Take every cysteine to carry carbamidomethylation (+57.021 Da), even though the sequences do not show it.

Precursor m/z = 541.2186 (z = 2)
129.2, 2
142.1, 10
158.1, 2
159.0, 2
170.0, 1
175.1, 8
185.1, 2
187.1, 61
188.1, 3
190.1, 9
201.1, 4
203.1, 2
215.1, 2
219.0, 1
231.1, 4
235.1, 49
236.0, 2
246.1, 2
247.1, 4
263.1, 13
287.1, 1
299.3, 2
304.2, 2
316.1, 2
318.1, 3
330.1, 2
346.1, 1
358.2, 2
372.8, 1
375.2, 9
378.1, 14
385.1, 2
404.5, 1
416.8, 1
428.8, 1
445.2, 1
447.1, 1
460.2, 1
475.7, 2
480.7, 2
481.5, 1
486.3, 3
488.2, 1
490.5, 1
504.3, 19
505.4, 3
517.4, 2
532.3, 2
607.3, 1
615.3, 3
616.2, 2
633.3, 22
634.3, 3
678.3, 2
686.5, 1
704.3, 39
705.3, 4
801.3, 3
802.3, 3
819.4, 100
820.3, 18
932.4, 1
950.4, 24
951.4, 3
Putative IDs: {"MMDAEEAER": "99%"}
PTMs: none; Precursor mass error: +1.0 ppm; Explained intensity: 70%; Bond coverage: 8 of 8; Stretches of unproven order: none
Peak labels:
| m/z | ion |
|---|---|
| 819.4 | y7 |
| 235.1 | a2 |
| 704.3 | y6 |
| 950.4 | y8 |
| 633.3 | y5 |
| 504.3 | y4 |
| 820.3 | y7 isotope |
| 378.1 | b3 |
| 263.1 | b2 |
| 375.2 | y3 |
| 175.1 | y1 |
| 705.3 | y6 isotope |
| 802.3 | y7-NH3 |
| 951.4 | y8 isotope |
| 615.3 | y5-H2O |
| 801.3 | y7-H2O |
| 486.3 | y4-H2O |
| 505.4 | y4 isotope |
| 634.3 | y5 isotope |
| 304.2 | y2 |
| 358.2 | y3-NH3 |
| 475.7 | y8++ |

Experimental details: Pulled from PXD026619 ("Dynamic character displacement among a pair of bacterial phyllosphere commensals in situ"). Organisms in this study: Rhizobium sp. Leaf68 and Sphingomonas sp. Leaf257. Protease for the digest: trypsin. Spectra from Orbitrap Fusion, fragmentation method HCD. Fragment tolerance: 0.5 m/z.